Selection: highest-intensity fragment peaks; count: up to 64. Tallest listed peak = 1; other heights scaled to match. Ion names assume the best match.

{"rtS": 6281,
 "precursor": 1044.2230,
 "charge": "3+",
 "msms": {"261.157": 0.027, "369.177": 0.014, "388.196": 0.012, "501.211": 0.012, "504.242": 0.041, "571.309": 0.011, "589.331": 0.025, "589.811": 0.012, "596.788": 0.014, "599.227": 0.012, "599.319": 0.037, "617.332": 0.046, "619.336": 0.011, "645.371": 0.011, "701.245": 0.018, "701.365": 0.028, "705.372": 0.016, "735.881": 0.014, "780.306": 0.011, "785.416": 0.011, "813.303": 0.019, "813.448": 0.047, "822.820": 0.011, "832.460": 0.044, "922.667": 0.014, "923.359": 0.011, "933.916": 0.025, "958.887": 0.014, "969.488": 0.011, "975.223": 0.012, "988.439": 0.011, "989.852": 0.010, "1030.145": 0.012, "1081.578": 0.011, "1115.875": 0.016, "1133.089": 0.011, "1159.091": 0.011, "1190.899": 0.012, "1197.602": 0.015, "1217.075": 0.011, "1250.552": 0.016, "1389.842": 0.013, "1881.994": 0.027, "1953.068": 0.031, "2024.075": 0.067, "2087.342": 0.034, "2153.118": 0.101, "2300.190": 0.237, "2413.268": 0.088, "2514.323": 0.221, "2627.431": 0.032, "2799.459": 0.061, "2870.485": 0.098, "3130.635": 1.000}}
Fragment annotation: 261.16 = b2 | 504.24 = b5 | 589.33 = a6 | 599.32 = b6-18 | 617.33 = b6 | 735.88 = y14^2+ | 785.42 = y15^2+ | 813.45 = b8-18 | 1881.99 = y18 | 1953.07 = y19 | 2024.08 = y20 | 2153.12 = y21 | 2300.19 = y22 | 2413.27 = y23 | 2514.32 = y24 | 2627.43 = y25 | 2799.46 = y27 | 2870.49 = y28 | 3130.64 = p
Sequence: FLAGDITIFEAAQALVAAVHM(ox)VAADLETVK
Confidence: strong, 90%
Other candidates: nothing close
Chemical formula: C142H228N34O43S
Precursor mass error: +1.6 ppm
Matched intensity: 81%
Measured neutral mass: 3129.647 Da

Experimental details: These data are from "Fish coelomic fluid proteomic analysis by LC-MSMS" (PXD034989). Protease for the digest: trypsin. Measurements were performed with timsTOF Pro as the instrument.